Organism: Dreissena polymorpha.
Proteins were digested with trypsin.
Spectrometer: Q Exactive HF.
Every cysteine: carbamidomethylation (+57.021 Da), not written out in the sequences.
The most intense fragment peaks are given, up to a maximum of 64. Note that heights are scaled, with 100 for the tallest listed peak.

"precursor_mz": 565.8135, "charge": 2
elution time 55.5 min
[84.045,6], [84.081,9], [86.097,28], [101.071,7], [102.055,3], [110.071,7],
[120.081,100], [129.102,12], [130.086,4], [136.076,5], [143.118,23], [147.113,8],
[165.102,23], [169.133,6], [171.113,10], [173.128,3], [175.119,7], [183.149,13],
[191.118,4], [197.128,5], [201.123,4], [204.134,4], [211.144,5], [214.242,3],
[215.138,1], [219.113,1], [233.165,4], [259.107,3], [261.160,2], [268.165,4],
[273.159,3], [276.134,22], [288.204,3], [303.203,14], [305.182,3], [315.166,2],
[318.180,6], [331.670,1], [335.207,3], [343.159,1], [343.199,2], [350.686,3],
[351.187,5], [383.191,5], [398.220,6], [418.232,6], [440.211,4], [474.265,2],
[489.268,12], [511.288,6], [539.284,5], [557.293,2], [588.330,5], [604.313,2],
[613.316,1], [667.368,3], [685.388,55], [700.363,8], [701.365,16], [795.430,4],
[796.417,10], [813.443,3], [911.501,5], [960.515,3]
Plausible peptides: {"GLFQPVADGVK": "near certain, 99%"}
Modified residues: none
Precursor mass error: -0.6 ppm
Share of listed intensity explained: 73%
Cleavages seen: 8 of 10
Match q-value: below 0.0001
Protein: NADH-ubiquinone oxidoreductase chain 1 (ND1, A0A7D6W4N9)
Protein's organism: Dreissena polymorpha
Neutral mass: 1129.612 Da
Order not fixed by the main ion series: G1-L2, G9-V10
Annotated peaks: 120.081 [F immonium], 685.388 [y7], 86.097 [L/I immonium], 143.118 [a2], 276.134 [int FQ], 303.203 [y3], 489.268 [y5], 129.102 [y1-H2O], 171.113 [b2], 796.417 [y8-NH3], 84.081 [K-NH3 immonium], 147.113 [y1], 101.071 [Q immonium], 84.045 [Q-NH3 immonium], 418.232 [y4], 318.180 [b3], 398.220 [y8-H2O^2+], 169.133 [int PV-CO], 539.284 [int PVADGV], 197.128 [int PV], 383.191 [int PVAD], 588.330 [y6], 440.211 [int PVADG], 233.165 [int LF-CO], 795.430 [y8-H2O], 130.086 [y1-NH3], 268.165 [int PVA], 667.368 [y7-H2O], 813.443 [y8], 960.515 [y9], 261.160 [int LF], 557.293 [prec-NH3^2+], 343.199 [y7^2+], 343.159 [int VADG]